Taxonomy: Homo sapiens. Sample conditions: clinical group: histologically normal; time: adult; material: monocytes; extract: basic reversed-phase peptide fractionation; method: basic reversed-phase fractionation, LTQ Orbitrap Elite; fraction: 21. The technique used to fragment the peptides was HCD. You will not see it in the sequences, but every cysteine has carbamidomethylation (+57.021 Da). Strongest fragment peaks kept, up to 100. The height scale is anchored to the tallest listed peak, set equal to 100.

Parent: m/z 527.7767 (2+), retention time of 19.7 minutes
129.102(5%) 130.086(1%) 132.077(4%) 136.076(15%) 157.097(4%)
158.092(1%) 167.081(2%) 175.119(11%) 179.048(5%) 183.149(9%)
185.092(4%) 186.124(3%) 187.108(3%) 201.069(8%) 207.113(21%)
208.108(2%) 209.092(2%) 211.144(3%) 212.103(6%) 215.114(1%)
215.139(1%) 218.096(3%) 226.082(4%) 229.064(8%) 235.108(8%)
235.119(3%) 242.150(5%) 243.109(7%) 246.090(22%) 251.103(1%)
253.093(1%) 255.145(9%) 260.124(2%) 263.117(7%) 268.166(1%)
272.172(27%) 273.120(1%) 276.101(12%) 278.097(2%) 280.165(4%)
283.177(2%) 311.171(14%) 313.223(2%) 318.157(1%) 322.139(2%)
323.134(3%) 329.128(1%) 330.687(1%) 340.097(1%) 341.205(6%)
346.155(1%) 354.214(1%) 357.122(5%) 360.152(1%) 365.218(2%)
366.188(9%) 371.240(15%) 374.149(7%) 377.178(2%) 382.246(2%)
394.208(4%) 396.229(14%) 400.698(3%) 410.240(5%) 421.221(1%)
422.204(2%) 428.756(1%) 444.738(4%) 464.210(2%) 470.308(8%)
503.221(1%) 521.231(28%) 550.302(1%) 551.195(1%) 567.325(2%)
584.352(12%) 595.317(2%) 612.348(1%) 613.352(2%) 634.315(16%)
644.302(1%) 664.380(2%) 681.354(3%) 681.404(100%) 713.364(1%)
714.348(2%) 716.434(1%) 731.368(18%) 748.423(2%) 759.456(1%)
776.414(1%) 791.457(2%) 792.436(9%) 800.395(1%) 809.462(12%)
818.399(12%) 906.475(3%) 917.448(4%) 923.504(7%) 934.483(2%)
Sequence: MNQPNVVPR
Confidence: firm
Molecular formula: C44H75N15O13S; Share of listed intensity explained: 50%; Protein: UDP-glucose:glycoprotein glucosyltransferase 1 (UGGT1, Q9NYU2); Protein's organism: Homo sapiens; Observed mass: 1053.539 Da; Residues the ladder does not order: none
What each peak is: 158.092 is y1-NH3, 175.119 is y1, 212.103 is int. PN, 215.114 is int. NQ-CO, 218.096 is a2, 229.064 is b2-NH3, 243.109 is int. NQ, 246.090 is b2, 255.145 is y2-NH3, 272.172 is y2, 311.171 is int. PNV, 341.205 is y6++, 346.155 is a3, 354.214 is y3-NH3, 357.122 is b3-NH3, 371.240 is y3, 374.149 is b3, 410.240 is int. PNVV, 470.308 is y4, 567.325 is y5-NH3, 584.352 is y5, 664.380 is y6-NH3, 681.404 is y6, 792.436 is y7-NH3, 809.462 is y7, 906.475 is y8-NH3, 923.504 is y8